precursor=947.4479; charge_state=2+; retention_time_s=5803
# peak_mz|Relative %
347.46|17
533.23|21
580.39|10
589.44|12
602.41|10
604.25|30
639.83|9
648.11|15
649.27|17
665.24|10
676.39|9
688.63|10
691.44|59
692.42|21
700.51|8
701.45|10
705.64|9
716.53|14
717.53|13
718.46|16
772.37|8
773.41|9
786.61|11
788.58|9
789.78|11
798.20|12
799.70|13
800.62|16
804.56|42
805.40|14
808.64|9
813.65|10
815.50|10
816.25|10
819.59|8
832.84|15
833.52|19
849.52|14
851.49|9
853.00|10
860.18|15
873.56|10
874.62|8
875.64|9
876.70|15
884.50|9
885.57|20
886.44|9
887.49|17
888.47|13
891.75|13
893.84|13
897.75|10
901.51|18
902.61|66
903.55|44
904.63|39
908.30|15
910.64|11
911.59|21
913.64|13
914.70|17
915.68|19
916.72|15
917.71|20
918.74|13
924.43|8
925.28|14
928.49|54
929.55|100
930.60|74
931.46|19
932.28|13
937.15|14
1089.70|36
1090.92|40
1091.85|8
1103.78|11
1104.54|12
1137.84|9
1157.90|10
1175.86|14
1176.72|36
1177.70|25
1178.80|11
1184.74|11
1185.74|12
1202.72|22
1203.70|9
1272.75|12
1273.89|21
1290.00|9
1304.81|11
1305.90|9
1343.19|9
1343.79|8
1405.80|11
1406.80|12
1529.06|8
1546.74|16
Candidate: DIQMTQ(deam)SPSTLSASVGDR (moderate, 70%) / DIQ(deam)MTQSPSTLSASVGDR (very weak, 25%)
The doubt is over which residue is modified.
Neutral mass: 1892.881 Da
Ion assignments under the best match: y3 = 347.46, y5 = 533.23, b5 = 589.44, y6 = 604.25, y7 = 691.44, y7 isotope = 692.42, b6-18 = 700.51, b6-17 = 701.45, b6 = 718.46, b7-17 = 788.58, y8 = 804.56, y16^2 = 833.52, b8-18 = 884.50, b8-17 = 885.57, b8-17 isotope = 886.44, b8 = 902.61, b8 isotope = 903.55, y11 = 1089.70, y12 = 1176.72, y12 isotope = 1177.70, b11-18 = 1185.74, b12-18 = 1272.75, b13-18 = 1343.79, y14 = 1406.80

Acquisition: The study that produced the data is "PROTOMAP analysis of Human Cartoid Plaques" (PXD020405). Derived from Homo sapiens. Experimental condition: material: carotid atherosclerotic plaque tissue; clinical group: carotid atherosclerosis; method: SDS-PAGE in-gel tryptic digest, label-free LC-MS/MS; fraction: gel band 18. The digesting enzyme was trypsin. Fragmented by CID. MS2 resolution: low (0.5 m/z tolerance).